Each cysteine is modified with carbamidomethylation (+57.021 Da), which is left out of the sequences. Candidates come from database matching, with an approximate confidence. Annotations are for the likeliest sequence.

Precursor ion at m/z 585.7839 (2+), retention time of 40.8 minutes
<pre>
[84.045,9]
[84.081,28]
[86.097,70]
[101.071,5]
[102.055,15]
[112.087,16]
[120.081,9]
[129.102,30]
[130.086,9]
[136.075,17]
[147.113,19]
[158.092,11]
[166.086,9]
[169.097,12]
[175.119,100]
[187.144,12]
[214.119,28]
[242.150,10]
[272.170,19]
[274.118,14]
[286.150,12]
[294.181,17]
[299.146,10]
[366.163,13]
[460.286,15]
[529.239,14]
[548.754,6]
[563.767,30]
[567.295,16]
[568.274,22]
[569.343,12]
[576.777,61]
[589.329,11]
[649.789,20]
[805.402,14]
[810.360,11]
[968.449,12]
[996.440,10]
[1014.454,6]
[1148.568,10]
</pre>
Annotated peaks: 84.05 = imm. E-H2O | 86.10 = imm. L/I | 102.06 = imm. E | 112.09 = imm. R-NH3 | 158.09 = y1-NH3 | 175.12 = y1 | 187.14 = a2 | 366.16 = b3 | 460.29 = y4 | 529.24 = y9²⁺ | 576.78 = prec-H2O²⁺ | 589.33 = y5 | 805.40 = y7 | 968.45 = a9 | 996.44 = b9
Match: ITESEEVVSR + a sodium ion in place of a proton (+21.982 Da) (site open)
Confidence: 0.90
Neutral mass: 1169.553 Da

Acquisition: Species of origin: Mus musculus. The sample: strain: Pkd1 flox/flox; Pax8rtTA; TetOCre; material: primary kidney cell culture; extract: anti-Anks3 immunoprecipitate, 75 kDa gel band. Digested with trypsin. Source instrument: Q Exactive Plus.